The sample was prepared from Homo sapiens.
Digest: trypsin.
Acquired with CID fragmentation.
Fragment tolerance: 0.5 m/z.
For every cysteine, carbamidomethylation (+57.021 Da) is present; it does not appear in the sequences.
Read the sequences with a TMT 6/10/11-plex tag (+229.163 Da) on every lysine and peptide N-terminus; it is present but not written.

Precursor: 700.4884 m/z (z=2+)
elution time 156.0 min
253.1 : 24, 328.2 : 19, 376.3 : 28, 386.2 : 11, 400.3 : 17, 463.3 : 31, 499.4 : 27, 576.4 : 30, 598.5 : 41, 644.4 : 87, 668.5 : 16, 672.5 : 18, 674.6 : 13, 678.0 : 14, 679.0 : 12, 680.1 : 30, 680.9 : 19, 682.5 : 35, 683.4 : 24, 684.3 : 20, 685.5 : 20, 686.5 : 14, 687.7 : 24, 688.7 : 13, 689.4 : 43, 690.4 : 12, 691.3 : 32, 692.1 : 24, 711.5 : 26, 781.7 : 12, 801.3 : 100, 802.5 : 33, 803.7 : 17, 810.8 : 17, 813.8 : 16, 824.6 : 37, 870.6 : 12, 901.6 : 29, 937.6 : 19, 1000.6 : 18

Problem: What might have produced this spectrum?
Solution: GLVVLLISK
Confidence: near certain

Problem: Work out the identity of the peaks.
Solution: 689.4 (y4), 598.5 (b4), 824.6 (b6), 802.5 (y5), 691.3 (parent-H2O 2+), 463.3 (y2), 576.4 (y3), 901.6 (y6), 376.3 (y1), 499.4 (b3), 711.5 (b5), 937.6 (b7), 1000.6 (y7), 803.7 (y5 iso1), 400.3 (b2), 690.4 (y4 iso1)

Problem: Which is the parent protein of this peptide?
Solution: All trans-polyprenyl-diphosphate synthase PDSS2 (PDSS2, Q86YH6), residues 113 to 121.

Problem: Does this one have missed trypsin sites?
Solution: Zero missed sites.

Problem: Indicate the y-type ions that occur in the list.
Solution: y1, y2, y3, y4, y5, y6 and y7.

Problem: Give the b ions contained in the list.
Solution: b2, b3, b4, b5, b6 and b7.